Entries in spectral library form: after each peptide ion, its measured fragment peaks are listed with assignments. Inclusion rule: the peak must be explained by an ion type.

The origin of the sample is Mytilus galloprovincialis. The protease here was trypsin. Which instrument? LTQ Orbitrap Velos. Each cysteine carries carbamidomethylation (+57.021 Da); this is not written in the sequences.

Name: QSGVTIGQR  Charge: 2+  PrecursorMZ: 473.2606
(129.102 29.8)[int(GV-CO)] (157.098 6.2)[int(GV)] (158.092 17.2)[y1-NH3] (175.119 49.2)[y1]
(183.113 5.2)[int(VT-H2O)] (186.087 20.7)[int(GQ)] (187.144 40.4)[int(TI-CO)] (188.103 12.7)[a2]
(197.128 4.1)[int(TI-H2O)] (198.088 25.8)[b2-H2O] (199.071 18.0)[b2-NH3] (201.124 16.8)[int(VT)]
(215.139 9.5)[int(TI)] (216.098 13.7)[b2] (226.119 8.2)[int(SGV-H2O)] (240.134 10.7)[int(GVT-H2O)]
(244.129 5.8)[int(SGV)] (255.109 13.8)[b3-H2O] (256.093 4.1)[b3-NH3] (258.145 12.4)[int(GVT)]
(273.119 5.3)[b3] (286.151 9.5)[y2-NH3] (303.177 5.2)[y2] (343.172 16.3)[y3-NH3]
(354.177 8.3)[b4-H2O] (355.160 7.8)[b4-NH3] (360.199 68.0)[y3] (456.211 12.7)[b5-NH3]
(464.254 100.0)[prec-H2O²⁺] (574.331 94.2)[y5] (673.401 7.3)[y6] (730.421 43.8)[y7]
(817.454 20.6)[y8]
Certainty: 99%

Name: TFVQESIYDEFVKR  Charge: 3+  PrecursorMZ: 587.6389
(120.082 16.2)[Imm-F] (136.077 19.9)[Imm-Y] (173.129 17.9)[int(SI-CO)] (175.120 30.9)[y1]
(199.072 7.2)[int(ES-H2O)] (201.125 3.1)[int(SI)] (217.083 11.4)[int(ES)] (221.130 100.0)[a2]
(228.136 9.6)[int(VQ)] (228.172 2.5)[int(VK)] (230.115 5.0)[int(QE-CO)] (231.114 5.2)[b2-H2O]
(240.100 8.1)[int(QE-H2O)] (245.078 15.7)[int(DE)] (249.125 21.7)[b2] (251.104 7.9)[int(YD-CO)]
(258.110 4.3)[int(QE)] (277.119 2.7)[int(EF)] (279.099 14.2)[int(YD)] (286.188 12.0)[y2-NH3]
(303.215 5.3)[y2] (385.258 2.2)[y3-NH3] (402.283 2.9)[y3] (408.142 10.7)[int(YDE)]
(549.353 6.5)[y4] (678.398 9.6)[y5] (793.421 4.8)[y6] (956.483 5.6)[y7]
Certainty: 99%

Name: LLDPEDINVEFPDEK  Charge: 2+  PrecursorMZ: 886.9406
(199.182 38.5)[a2] (227.176 13.8)[b2] (258.146 35.8)[y2-H2O] (276.157 36.8)[y2]
(324.121 6.7)[int(DPE-H2O)] (327.203 3.3)[int(INV)] (342.131 100.0)[int(DPE)] (342.205 6.4)[b3]
(343.160 18.9)[int(DIN)] (391.185 13.3)[y3] (442.233 3.3)[int(DINV)] (455.216 12.5)[int(LDPE)]
(457.159 21.2)[int(DPED)] (470.226 9.5)[y4-H2O] (488.237 63.4)[y4] (569.258 11.5)[int(PEDIN)]
(617.297 4.0)[y5-H2O] (635.306 21.3)[y5] (668.330 5.7)[int(PEDINV)] (746.338 5.1)[y6-H2O]
(764.350 7.0)[y6] (863.422 4.3)[y7] (977.455 4.9)[y8]
Certainty: 99%

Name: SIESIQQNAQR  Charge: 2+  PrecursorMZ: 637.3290
(173.128 100.0)[a2] (175.119 12.4)[y1] (201.123 28.9)[b2] (257.124 4.0)[int(QQ)]
(286.147 4.5)[y2-NH3] (303.174 3.3)[y2] (330.164 5.4)[b3] (374.218 5.5)[y3]
(399.187 7.6)[b4-H2O] (488.257 7.1)[y4] (599.289 3.8)[y5-NH3] (616.316 17.8)[y5]
(727.345 9.9)[y6-NH3] (744.372 38.3)[y6] (857.455 10.4)[y7] (944.489 35.4)[y8]
(1055.507 3.6)[y9-H2O] (1073.528 22.2)[y9]
Certainty: 99%

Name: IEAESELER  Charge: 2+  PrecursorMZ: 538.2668
(102.055 1.5)[Imm-E] (158.092 3.3)[y1-NH3] (173.092 10.8)[int(EA-CO)] (175.119 20.9)[y1]
(183.076 4.8)[int(EA-H2O)] (189.087 3.7)[int(ES-CO)] (199.071 6.7)[int(ES-H2O)] (201.087 11.1)[int(EA)]
(215.139 66.7)[a2] (217.082 8.3)[int(ES)] (243.134 44.6)[b2] (270.108 3.0)[int(AES-H2O)]
(287.134 3.8)[y2-NH3] (288.118 2.3)[int(AES)] (304.161 5.5)[y2] (312.118 2.1)[int(EAE-H2O)]
(314.170 6.3)[b3] (330.130 1.5)[int(EAE)] (330.164 1.5)[int(SEL)] (400.218 3.3)[y3-NH3]
(417.162 2.1)[int(EAES)] (417.245 10.5)[y3] (546.287 5.8)[y4] (615.303 1.5)[y5-H2O]
(633.319 35.1)[y5] (744.352 4.5)[y6-H2O] (762.362 22.0)[y6] (815.387 2.8)[y7-H2O]
(816.378 2.2)[y7-NH3] (833.399 100.0)[y7] (944.431 8.3)[y8-H2O] (962.440 36.4)[y8]
Certainty: 99%